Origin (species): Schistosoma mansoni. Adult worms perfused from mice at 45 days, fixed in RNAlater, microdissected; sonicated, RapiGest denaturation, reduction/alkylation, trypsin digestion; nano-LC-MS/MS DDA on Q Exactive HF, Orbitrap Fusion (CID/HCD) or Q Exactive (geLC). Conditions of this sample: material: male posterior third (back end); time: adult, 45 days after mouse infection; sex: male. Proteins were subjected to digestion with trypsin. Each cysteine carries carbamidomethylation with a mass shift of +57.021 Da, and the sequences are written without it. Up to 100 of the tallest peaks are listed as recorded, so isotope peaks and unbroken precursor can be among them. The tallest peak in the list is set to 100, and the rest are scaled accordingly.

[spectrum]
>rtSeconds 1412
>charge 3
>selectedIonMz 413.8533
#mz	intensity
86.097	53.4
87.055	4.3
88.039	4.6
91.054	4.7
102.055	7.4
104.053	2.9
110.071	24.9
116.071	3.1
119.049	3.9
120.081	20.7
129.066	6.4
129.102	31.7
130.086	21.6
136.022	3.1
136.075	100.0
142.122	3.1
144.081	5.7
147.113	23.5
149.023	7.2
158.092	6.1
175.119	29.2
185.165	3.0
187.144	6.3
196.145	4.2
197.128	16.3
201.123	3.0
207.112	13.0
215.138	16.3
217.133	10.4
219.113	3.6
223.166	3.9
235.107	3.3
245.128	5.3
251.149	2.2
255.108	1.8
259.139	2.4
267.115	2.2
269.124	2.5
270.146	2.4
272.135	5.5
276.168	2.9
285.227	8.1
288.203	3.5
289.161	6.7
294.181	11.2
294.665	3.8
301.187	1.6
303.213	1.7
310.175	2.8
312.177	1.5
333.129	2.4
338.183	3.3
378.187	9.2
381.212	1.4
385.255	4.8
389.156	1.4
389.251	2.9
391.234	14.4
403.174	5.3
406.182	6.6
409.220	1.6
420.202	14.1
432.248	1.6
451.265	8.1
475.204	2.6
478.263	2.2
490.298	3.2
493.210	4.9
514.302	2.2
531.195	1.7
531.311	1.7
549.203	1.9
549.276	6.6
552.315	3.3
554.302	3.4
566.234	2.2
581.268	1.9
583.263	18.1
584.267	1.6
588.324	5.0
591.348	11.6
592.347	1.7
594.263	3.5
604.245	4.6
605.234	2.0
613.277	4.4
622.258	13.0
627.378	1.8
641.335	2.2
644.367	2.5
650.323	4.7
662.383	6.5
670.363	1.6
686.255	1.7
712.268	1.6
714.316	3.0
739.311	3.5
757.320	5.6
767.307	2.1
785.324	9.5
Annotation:
* 147.113 = y1 +K
* 294.181 = y2 +F
* 391.234 = y3 +P
* 554.302 = y4 +Y
* 686.255 = b6
* 129.102 = y1-18
* 130.086 = y1-17
* 276.168 = y2-18
* 269.124 = b3-64
* 406.182 = b4-64
* 622.258 = b6-64
* 785.324 = b7-64
* 87.055 = imm(N)
* 102.055 = imm(E)
* 104.053 = imm(M)
* 110.071 = imm(H)
* 120.081 = imm(F)
* 136.075 = imm(Y)
Match: M(+15.99)ANHSEYPFK
How sure: 99%
Modified residues: oxidation on M1
Chemical formula: C55H78N14O17S
Monoisotopic mass: 1238.5390 Da
Share of listed intensity explained: 41%
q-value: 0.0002
From protein: Aldo-keto reductase, putative (G4LXS0)
Position in protein: 298-307